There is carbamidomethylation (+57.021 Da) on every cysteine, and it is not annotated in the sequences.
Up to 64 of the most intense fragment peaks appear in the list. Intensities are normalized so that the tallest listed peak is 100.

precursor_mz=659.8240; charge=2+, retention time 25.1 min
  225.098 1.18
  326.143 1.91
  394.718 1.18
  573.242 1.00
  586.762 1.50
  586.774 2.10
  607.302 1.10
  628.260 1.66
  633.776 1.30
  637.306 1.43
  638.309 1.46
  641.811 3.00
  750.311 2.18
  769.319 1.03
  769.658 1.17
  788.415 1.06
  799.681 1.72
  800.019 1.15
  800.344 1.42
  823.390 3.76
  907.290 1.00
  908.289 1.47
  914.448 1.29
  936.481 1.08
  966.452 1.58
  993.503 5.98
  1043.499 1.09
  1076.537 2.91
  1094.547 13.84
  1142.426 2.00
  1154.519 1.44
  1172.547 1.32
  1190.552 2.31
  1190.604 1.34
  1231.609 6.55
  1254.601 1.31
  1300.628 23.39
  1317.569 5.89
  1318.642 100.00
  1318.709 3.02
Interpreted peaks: 823.390 y6 | 936.481 y7 +I | 993.503 y8 +G | 1094.547 y9 +T | 1231.609 y10 +H | 225.098 b2 +SH | 326.143 b3 +T | 914.448 b8 | 1043.499 b9 +E | 1172.547 b10 +E | 586.774 b10(2+) | 1076.537 y9-H2O | 607.302 y10-H2O(2+) | 1154.519 b10-H2O | 1318.642 precursor
Proposed sequence: SHTGIFRDEEK
Confidence: 99%
Molecular formula: C56H87N17O20
Calculated mass: 1317.6313 Da
Precursor error: +1.6 ppm
Intensity explained: 69%
Bonds covered: 8 of 10
Protein: Small ribosomal subunit protein bS1 (D1631_12990, A0A3M7L991)
Residues: 546-556
Taxon: Chryseobacterium nematophagum
Cleavage: one end was not made by the enzyme
Order taken from the database: F6-D8

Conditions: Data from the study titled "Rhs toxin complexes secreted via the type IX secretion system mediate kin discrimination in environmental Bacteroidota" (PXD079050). Origin (species): Chryseobacterium nematophagum. Digestion was done with trypsin. Instrument | timsTOF HT.